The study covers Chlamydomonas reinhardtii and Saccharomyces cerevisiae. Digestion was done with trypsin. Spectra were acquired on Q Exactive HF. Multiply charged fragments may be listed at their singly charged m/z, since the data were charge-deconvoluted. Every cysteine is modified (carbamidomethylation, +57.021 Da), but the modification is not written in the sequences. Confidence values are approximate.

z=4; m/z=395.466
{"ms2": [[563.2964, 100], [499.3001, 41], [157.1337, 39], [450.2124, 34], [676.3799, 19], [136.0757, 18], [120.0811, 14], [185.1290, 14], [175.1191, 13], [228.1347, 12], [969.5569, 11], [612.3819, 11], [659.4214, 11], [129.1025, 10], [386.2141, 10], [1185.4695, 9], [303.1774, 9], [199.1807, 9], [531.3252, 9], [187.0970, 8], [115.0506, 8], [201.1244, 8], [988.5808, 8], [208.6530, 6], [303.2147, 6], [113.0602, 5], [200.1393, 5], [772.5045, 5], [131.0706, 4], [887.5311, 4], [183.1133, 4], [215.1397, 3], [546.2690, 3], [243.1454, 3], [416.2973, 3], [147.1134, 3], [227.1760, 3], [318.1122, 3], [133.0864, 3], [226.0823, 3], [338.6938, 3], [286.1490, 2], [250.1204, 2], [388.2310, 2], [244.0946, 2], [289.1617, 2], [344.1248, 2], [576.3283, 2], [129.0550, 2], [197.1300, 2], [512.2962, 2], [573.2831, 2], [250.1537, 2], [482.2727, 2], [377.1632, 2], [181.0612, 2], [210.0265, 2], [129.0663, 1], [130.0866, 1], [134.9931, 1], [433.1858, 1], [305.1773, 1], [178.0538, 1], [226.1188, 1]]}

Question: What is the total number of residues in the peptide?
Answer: It has 13 residues.

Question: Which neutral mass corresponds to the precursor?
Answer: Result 1577.835 Da; calc: (m/z − 1.00728) × 4.

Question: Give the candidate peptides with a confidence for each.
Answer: ALENYTDIKDIKR, 0.99

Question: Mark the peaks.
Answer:
157.1337 a2
136.0757 imm(Y)
185.1290 b2
175.1191 y1
659.4214 y5
531.3252 y4
988.5808 y8
208.6530 y3++
303.2147 y2
200.1393 y3-NH3++
772.5045 y6
887.5311 y7
416.2973 y3
576.3283 y9++
573.2831 b10-H2O++

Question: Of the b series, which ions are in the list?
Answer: b2.

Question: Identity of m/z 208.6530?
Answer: At m/z 208.6530: y3++, corresponding to the last 3 residues (IKR), charge 2+.

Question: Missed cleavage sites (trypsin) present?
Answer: Count: 2. Location: after K9 and K12.

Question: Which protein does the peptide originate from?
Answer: Clathrin heavy chain (CHC1, P22137, Saccharomyces cerevisiae), residues 632 to 644.